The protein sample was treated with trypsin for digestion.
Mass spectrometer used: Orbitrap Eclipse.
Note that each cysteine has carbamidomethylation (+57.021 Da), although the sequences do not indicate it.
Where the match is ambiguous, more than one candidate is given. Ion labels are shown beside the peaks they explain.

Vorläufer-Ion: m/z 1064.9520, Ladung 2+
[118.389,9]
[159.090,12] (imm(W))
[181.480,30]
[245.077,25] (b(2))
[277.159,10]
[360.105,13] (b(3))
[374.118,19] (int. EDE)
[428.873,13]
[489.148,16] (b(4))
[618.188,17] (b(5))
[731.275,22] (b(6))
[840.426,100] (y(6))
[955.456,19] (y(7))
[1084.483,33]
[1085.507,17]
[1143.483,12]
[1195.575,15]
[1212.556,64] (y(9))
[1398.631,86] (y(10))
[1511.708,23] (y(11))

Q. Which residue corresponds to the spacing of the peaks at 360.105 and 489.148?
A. The match is glutamate (E): gap 129.043, residue mass 129.043.

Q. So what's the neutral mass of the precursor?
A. Computed: 2127.889 Da. Method: (m/z − 1.00728) × 2.

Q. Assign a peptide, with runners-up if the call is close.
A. DEDEELWQEDPYEYIR (confidence 99%)